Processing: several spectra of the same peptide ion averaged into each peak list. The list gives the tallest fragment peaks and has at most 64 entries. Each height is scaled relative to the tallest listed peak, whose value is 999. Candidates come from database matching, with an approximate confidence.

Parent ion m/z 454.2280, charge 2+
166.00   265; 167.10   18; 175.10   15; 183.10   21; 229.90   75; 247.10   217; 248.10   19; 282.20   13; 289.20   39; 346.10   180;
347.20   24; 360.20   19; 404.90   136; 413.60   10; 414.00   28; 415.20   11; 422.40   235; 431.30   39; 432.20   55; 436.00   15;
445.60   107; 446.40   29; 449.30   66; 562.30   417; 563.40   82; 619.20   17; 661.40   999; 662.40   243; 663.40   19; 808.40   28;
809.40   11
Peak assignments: y1 = 175.10 | b2 = 247.10 | y2 = 289.20 | b3 = 346.10 | y6++ = 404.90 | y3-NH3 = 432.20 | y3 = 449.30 | y4 = 562.30 | y4 isotope = 563.40 | y5 = 661.40 | y5 isotope = 662.40 | y6 = 808.40 | y6 isotope = 809.40
Best candidate: VM(ox)VLC(cam)NR
Confidence: confident
Mods: oxidation on M2 and carbamidomethylation on C5
Calculated mass: 906.4415 Da
Explained intensity: 72%
Bond coverage: 6 of 6
Source protein: Ovomucoid (P01005)
Taxon: Gallus gallus
Order taken from the database: none

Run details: The sample under study is from Gallus gallus. Fragmentation by CID. Fragment masses are of low resolution, good to about 0.5 m/z.